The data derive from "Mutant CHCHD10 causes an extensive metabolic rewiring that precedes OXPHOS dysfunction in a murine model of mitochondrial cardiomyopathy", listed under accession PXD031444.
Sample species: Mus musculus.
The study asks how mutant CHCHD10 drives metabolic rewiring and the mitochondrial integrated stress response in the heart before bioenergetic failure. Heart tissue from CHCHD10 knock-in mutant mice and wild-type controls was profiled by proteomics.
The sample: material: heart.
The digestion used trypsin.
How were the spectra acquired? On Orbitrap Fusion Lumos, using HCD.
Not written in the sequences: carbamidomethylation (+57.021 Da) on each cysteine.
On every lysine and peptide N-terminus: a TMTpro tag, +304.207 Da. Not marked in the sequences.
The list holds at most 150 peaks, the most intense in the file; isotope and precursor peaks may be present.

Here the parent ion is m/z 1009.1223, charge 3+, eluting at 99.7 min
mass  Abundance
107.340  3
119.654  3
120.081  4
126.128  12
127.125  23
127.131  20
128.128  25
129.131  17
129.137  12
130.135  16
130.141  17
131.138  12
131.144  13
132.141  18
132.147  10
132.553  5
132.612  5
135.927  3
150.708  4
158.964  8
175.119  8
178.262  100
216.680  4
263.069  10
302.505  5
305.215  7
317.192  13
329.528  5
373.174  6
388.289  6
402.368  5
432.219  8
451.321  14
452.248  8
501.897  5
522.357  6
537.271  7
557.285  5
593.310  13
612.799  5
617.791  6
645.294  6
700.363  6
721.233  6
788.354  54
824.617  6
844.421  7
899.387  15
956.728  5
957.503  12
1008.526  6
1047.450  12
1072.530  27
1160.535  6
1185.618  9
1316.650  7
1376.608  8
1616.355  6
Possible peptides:
  M[Oxidation]FTSGIDLMDM[Oxidation]ASELMQPSGDDAAR, 90%
  M[Oxidation]FTSGIDLM[Oxidation]DMASELMQPSGDDAAR, 10%
The doubt is over which residue is modified.
Monoisotopic mass: 3024.3509 Da
Cleavages seen: 15 of 24
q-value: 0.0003
Species: Mus musculus
Precursor neutral mass: 3024.345 Da
Interpreted peaks (best match): 120.081 -> immonium F; 126.128 -> reporter ion; 127.125 -> reporter ion; 127.131 -> reporter ion; 128.128 -> reporter ion; 129.131 -> reporter ion; 129.137 -> reporter ion; 130.135 -> reporter ion; 130.141 -> reporter ion; 131.138 -> reporter ion; 131.144 -> reporter ion; 132.141 -> reporter ion; 132.147 -> reporter ion; 175.119 -> y_1; 263.069 -> internal DM[Oxidation]; 305.215 -> tag ion; 317.192 -> y_3; 373.174 -> internal SGID; 432.219 -> y_4; 452.248 -> b_1; 645.294 -> y_12++; 700.363 -> b_3; 788.354 -> y_8; 844.421 -> b_5; 899.387 -> y_9-NH3; 957.503 -> b_6; 1008.526 -> b_7-CH4SO; 1047.450 -> y_10; 1072.530 -> b_7; 1160.535 -> y_11; 1185.618 -> b_8; 1316.650 -> b_9; 1376.608 -> y_13